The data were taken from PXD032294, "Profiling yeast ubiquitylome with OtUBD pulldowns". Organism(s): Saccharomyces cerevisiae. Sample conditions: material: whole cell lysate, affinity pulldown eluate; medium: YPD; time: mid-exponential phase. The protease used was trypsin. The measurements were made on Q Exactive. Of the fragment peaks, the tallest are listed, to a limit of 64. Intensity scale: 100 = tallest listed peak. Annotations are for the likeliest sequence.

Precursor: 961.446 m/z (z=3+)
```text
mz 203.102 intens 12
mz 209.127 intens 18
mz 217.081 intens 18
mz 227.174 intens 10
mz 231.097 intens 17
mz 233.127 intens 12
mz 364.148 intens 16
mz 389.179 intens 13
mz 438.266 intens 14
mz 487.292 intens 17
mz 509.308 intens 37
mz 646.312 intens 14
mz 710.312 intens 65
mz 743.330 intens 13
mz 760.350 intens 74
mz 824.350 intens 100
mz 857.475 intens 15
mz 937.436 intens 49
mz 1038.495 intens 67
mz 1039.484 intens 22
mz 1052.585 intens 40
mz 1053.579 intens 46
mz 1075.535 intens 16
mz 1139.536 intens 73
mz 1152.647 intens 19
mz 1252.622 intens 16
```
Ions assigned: 203.10 = a2, 217.08 = SE internal, 231.10 = b2, 364.15 = EFS internal, 646.31 = y7-CH4SO, 710.31 = y7, 824.35 = y8, 937.44 = y9, 1038.50 = y10, 1075.54 = y11-CH4SO, 1139.54 = y11, 1252.62 = y12
Leading candidate: TETSDEKEFSISEFITTINGSSNM(ox)AK (fairly high, 90%)
Modified residues: oxidation on M24; Theoretical neutral mass: 2881.3175 Da; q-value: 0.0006; Source protein: Post-transcriptional regulator MKT1 (MKT1, P40850); Protein positions: 517-542; Taxon: Saccharomyces cerevisiae; Stretches of unproven order: T1-E2, T3-F14, G20-K26